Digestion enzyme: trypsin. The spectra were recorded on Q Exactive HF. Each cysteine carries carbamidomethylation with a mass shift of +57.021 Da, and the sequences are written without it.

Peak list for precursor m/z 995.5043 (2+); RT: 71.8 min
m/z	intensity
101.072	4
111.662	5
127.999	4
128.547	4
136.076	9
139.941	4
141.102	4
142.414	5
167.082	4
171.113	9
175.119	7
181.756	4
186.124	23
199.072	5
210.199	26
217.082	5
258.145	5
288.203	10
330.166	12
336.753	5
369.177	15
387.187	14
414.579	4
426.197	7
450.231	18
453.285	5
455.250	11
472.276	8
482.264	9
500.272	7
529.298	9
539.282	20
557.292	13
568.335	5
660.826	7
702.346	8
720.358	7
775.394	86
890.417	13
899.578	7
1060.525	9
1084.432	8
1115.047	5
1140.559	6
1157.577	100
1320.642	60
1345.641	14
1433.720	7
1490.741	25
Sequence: GISELGIYPAVDPLDSTSR [highly likely, 90%]
PTMs: none
Error: -5.7 ppm
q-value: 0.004
Order taken from the database: G1-I2, A10-V11, P13-D15, S16-S18
Peak labels: {"175.12": "y1", "450.23": "y4", "775.39": "y7", "890.42": "y8", "1060.53": "y10", "1157.58": "y11", "1320.64": "y12", "660.83": "y12²⁺", "1433.72": "y13", "1490.74": "y14", "171.11": "b2", "258.15": "b3", "387.19": "b4", "500.27": "b5", "557.29": "b6", "1140.56": "y11-NH3", "369.18": "b4-H2O", "482.26": "b5-H2O", "539.28": "b6-H2O", "472.28": "a5", "529.30": "a6", "199.07": "internal SE-H2O", "217.08": "internal SE", "330.17": "internal ISE", "136.08": "imm. Y"}